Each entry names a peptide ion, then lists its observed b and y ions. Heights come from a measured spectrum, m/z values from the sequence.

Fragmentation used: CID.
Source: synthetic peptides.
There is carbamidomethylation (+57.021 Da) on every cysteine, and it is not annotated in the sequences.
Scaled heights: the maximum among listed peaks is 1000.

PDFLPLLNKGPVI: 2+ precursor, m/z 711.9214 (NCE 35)
BEGIN PEAKS
(213.087,40) <b2>
(314.195,10) <y6(2+)>
(360.155,300) <b3>
(385.245,20) <y4>
(427.279,30) <y8(2+)>
(473.239,250) <b4>
(475.805,30) <y9(2+)>
(513.340,40) <y5>
(570.292,30) <b5>
(596.840,30) <b11(2+)>
(605.882,20) <y11(2+)>
(627.382,120) <y6>
(646.374,250) <b12(2+)>
(683.376,130) <b6>
(740.466,60) <y7>
(796.460,120) <b7>
(853.551,30) <y8>
(910.503,30) <b8>
(950.603,1000) <y9>
(1038.598,30) <b9>
(1063.687,50) <y10>
(1095.620,20) <b10>
(1210.756,30) <y11>
END PEAKS

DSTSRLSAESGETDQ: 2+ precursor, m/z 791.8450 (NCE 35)
BEGIN PEAKS
(262.103,70) <y2>
(363.151,170) <y3>
(474.225,20) <b9(2+)>
(492.194,30) <y4>
(546.252,20) <b11(2+)>
(547.247,130) <b5>
(549.215,150) <y5>
(596.776,10) <y11(2+)>
(610.773,80) <b12(2+)>
(636.247,570) <y6>
(640.292,30) <y12(2+)>
(660.331,300) <b6>
(661.297,180) <b13(2+)>
(690.815,100) <y13(2+)>
(718.810,330) <b14(2+)>
(734.332,50) <y14(2+)>
(747.363,530) <b7>
(765.290,590) <y7>
(818.400,620) <b8>
(836.327,280) <y8>
(923.359,210) <y9>
(947.443,1000) <b9>
(1034.475,390) <b10>
(1036.443,120) <y10>
(1091.496,110) <b11>
(1192.544,40) <y11>
(1220.539,530) <b12>
(1279.576,40) <y12>
(1321.587,220) <b13>
(1436.614,170) <b14>
END PEAKS

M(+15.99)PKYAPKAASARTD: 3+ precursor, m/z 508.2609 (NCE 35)
BEGIN PEAKS
(245.095,80) <b2>
(346.172,20) <y7(2+)>
(352.675,120) <b6(2+)>
(373.190,40) <b3>
(391.194,40) <y3>
(410.220,20) <y8(2+)>
(416.723,520) <b7(2+)>
(452.241,500) <b8(2+)>
(458.746,160) <y9(2+)>
(462.231,140) <y4>
(494.265,100) <y10(2+)>
(531.276,60) <b10(2+)>
(536.254,20) <b4>
(549.263,600) <y5>
(566.795,40) <b11(2+)>
(575.796,300) <y11(2+)>
(607.291,340) <b5>
(620.300,800) <y6>
(639.844,660) <y12(2+)>
(644.845,40) <b12(2+)>
(688.370,180) <y13(2+)>
(691.337,1000) <y7>
(704.344,80) <b6>
(819.432,40) <y8>
(832.439,120) <b7>
(916.485,20) <y9>
END PEAKS

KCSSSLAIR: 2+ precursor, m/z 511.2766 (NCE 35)
BEGIN PEAKS
(175.119,70) <y1>
(232.102,28) <b4(2+)>
(275.618,14) <b5(2+)>
(280.182,14) <y5(2+)>
(288.203,28) <y2>
(289.133,70) <b2>
(359.240,56) <y3>
(367.214,99) <y7(2+)>
(367.679,14) <b7(2+)>
(376.165,14) <b3>
(424.221,28) <b8(2+)>
(447.229,155) <y8(2+)>
(463.197,352) <b4>
(472.324,56) <y4>
(559.356,70) <y5>
(646.388,113) <y6>
(663.313,14) <b6>
(733.420,479) <y7>
(734.350,141) <b7>
(847.434,99) <b8>
(893.451,1000) <y8>
END PEAKS

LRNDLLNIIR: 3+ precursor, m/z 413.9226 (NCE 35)
BEGIN PEAKS
(175.119,40) <y1>
(201.147,30) <y3(2+)>
(250.135,50) <b4(2+)>
(258.169,210) <y4(2+)>
(270.192,20) <b2>
(288.203,350) <y2>
(306.677,290) <b5(2+)>
(314.711,240) <y5(2+)>
(363.219,800) <b6(2+)>
(384.235,20) <b3>
(401.287,250) <y3>
(420.240,150) <b7(2+)>
(476.782,270) <b8(2+)>
(499.262,140) <b4>
(515.330,1000) <y4>
(533.324,20) <b9(2+)>
(612.346,470) <b5>
(628.414,160) <y5>
(725.430,130) <b6>
(839.473,40) <b7>
END PEAKS

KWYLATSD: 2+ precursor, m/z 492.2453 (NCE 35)
BEGIN PEAKS
(221.077,390) <y2>
(315.182,100) <b2>
(322.124,610) <y3>
(382.211,50) <b6(2+)>
(393.162,240) <y4>
(425.727,90) <b7(2+)>
(478.245,340) <b3>
(506.246,170) <y5>
(591.329,410) <b4>
(662.366,1000) <b5>
(669.309,100) <y6>
(763.414,690) <b6>
(850.446,330) <b7>
(855.388,30) <y7>
END PEAKS

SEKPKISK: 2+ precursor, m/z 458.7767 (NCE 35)
BEGIN PEAKS
(147.113,110) <y1>
(217.082,122) <b2>
(234.145,146) <y2>
(285.666,12) <b5(2+)>
(342.208,122) <b6(2+)>
(345.177,24) <b3>
(347.229,110) <y3>
(350.739,549) <y6(2+)>
(385.724,110) <b7(2+)>
(415.261,720) <y7(2+)>
(442.230,342) <b4>
(475.324,73) <y4>
(570.325,122) <b5>
(572.377,1000) <y5>
(683.409,195) <b6>
(700.472,342) <y6>
(770.441,171) <b7>
END PEAKS

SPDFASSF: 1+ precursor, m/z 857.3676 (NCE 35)
BEGIN PEAKS
(300.119,150) <b3>
(340.150,20) <y3>
(411.187,30) <y4>
(447.187,300) <b4>
(518.225,1000) <b5>
(558.256,190) <y5>
(605.257,420) <b6>
(673.283,30) <y6>
(692.289,440) <b7>
(770.336,40) <y7>
END PEAKS

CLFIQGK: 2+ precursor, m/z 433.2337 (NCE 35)
BEGIN PEAKS
(147.113,10) <y1>
(204.134,80) <y2>
(274.122,250) <b2>
(296.676,20) <y5(2+)>
(332.193,100) <y3>
(421.190,180) <b3>
(445.277,230) <y4>
(534.274,40) <b4>
(592.345,1000) <y5>
(662.333,40) <b5>
(705.429,30) <y6>
(719.354,20) <b6>
END PEAKS

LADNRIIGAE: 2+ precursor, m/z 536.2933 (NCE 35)
BEGIN PEAKS
(185.128,90) <b2>
(219.098,80) <y2>
(276.119,220) <y3>
(285.653,10) <b5(2+)>
(300.155,460) <b3>
(329.698,20) <y6(2+)>
(342.195,60) <b6(2+)>
(386.719,30) <y7(2+)>
(389.203,680) <y4>
(398.737,60) <b7(2+)>
(414.198,130) <b4>
(427.248,70) <b8(2+)>
(444.233,440) <y8(2+)>
(462.767,130) <b9(2+)>
(479.751,1000) <y9(2+)>
(502.287,90) <y5>
(570.299,80) <b5>
(658.388,110) <y6>
(683.383,390) <b6>
(772.431,110) <y7>
(796.468,890) <b7>
(853.489,110) <b8>
(887.458,320) <y8>
(924.526,250) <b9>
(958.495,60) <y9>
END PEAKS

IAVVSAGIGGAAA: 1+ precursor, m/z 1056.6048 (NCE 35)
BEGIN PEAKS
(383.265,10) <b4>
(459.256,20) <y6>
(516.278,60) <y7>
(541.334,20) <b6>
(587.315,50) <y8>
(598.356,70) <b7>
(674.347,120) <y9>
(711.440,200) <b8>
(768.461,100) <b9>
(773.415,50) <y10>
(825.483,140) <b10>
(872.484,20) <y11>
(896.520,660) <b11>
(943.521,20) <y12>
(967.557,1000) <b12>
END PEAKS

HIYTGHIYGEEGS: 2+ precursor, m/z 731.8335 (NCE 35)
BEGIN PEAKS
(251.150,160) <b2>
(292.114,30) <y3>
(355.174,60) <b6(2+)>
(411.716,60) <b7(2+)>
(414.214,60) <b3>
(421.157,20) <y4>
(446.196,30) <y8(2+)>
(474.707,30) <y9(2+)>
(478.178,60) <y5>
(493.248,70) <b8(2+)>
(515.261,50) <b4>
(521.759,50) <b9(2+)>
(525.230,20) <y10(2+)>
(572.283,90) <b5>
(586.280,380) <b10(2+)>
(606.762,30) <y11(2+)>
(641.241,190) <y6>
(650.801,820) <b11(2+)>
(663.304,60) <y12(2+)>
(679.312,1000) <b12(2+)>
(709.342,230) <b6>
(754.325,70) <y7>
(822.426,350) <b7>
(891.384,30) <y8>
(948.406,70) <y9>
(985.489,270) <b8>
(1042.510,50) <b9>
(1049.453,90) <y10>
(1171.553,110) <b10>
(1212.517,490) <y11>
(1300.596,10) <b11>
(1325.601,70) <y12>
END PEAKS

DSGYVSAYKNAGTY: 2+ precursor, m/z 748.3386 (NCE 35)
BEGIN PEAKS
(283.129,62) <y2>
(340.150,62) <y3>
(423.151,229) <b4>
(522.219,417) <b5>
(525.230,42) <y5>
(607.278,21) <b12(2+)>
(609.251,146) <b6>
(618.798,21) <y11(2+)>
(647.309,21) <y12(2+)>
(653.325,396) <y6>
(657.802,896) <b13(2+)>
(680.289,271) <b7>
(690.825,21) <y13(2+)>
(816.389,604) <y7>
(843.352,312) <b8>
(887.426,250) <y8>
(971.447,62) <b9>
(974.458,1000) <y9>
(1073.526,396) <y10>
(1085.490,83) <b10>
(1156.527,312) <b11>
(1213.548,188) <b12>
(1314.596,62) <b13>
END PEAKS